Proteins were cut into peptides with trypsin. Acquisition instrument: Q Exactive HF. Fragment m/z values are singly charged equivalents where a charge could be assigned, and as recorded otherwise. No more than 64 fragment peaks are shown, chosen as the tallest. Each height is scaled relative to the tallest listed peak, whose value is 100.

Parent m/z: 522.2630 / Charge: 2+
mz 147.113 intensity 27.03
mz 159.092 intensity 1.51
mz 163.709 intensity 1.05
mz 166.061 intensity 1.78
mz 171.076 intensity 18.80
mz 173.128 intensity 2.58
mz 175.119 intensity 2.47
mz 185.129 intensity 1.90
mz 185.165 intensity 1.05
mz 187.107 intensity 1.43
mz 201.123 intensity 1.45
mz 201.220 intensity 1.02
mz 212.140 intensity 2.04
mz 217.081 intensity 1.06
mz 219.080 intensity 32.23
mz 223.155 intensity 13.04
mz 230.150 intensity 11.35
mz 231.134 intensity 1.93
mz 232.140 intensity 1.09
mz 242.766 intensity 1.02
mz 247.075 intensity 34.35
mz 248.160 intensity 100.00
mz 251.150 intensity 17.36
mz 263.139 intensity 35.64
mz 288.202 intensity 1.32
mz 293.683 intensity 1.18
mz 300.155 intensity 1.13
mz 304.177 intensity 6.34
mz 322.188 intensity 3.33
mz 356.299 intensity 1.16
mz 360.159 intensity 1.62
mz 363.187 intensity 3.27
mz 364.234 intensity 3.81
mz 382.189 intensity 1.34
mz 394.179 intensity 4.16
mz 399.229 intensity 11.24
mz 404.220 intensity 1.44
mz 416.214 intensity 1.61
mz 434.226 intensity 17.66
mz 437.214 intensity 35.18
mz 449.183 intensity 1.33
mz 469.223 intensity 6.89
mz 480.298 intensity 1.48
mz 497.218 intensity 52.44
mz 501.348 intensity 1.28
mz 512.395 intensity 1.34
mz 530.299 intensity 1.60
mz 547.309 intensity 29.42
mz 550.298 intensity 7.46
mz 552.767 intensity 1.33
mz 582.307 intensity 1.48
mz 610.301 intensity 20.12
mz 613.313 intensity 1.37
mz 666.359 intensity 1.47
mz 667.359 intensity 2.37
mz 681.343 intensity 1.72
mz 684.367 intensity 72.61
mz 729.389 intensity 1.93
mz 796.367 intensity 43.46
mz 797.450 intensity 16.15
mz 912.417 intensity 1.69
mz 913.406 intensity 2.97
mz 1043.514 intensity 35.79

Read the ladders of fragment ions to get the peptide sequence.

Precursor m/z 522.2630, charge 2+, neutral mass 1042.511 Da.

Reading the y ions from the C-terminus, with water plus a proton (19.018) as the start:
y1 147.113: +128.095 = K
y2 248.160: +101.047 = T
y3 363.187: +115.027 = D
y4 434.226: +71.039 = A
y5 547.309: +113.083 = L/I
y6 684.367: +137.058 = H
y7 797.450: +113.083 = L/I
From the final y ion to the whole peptide (MH+): 246.07 = a gap, perhaps D + M

Series: b; read from: N-terminus; start: a proton (1.007):
b2 247.075: +246.068 = a gap, perhaps D + M
b3 360.159: +113.084 = L/I
b4 497.218: +137.059 = H
b5 610.301: +113.083 = L/I
b6 681.343: +71.042 = A
b7 796.367: +115.024 = D
Gap between the last b ion and the whole peptide (MH+, less water): 229.14 = a gap, perhaps K + T

Combined: [gap 246.068]LHLADTK. These steps give only the mass of each gap. Each L may be isoleucine.

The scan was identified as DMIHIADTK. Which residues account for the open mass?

The gap of 246.068 is DM, calculated 246.067.
The peptide's calculated mass is 1042.512 Da.

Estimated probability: 99%
Explained peaks: y1 147.113 | internal IA 185.129 | internal DT 217.081 | a2 219.080 | internal IH-CO 223.155 | y2-H2O 230.150 | y2-NH3 231.134 | b2 247.075 | y2 248.160 | internal IH 251.150 | internal IAD 300.155 | internal HIA 322.188 | b3 360.159 | y3 363.187 | internal IHI 364.234 | internal MIH 382.189 | y7 2+ 399.229 | y4-H2O 416.214 | y4 434.226 | internal HIAD 437.214 | a4 469.223 | b4 497.218 | y5 547.309 | a5 582.307 | b5 610.301 | y6-H2O 666.359 | b6 681.343 | y6 684.367 | b7 796.367 | y7 797.450 | prec 1043.514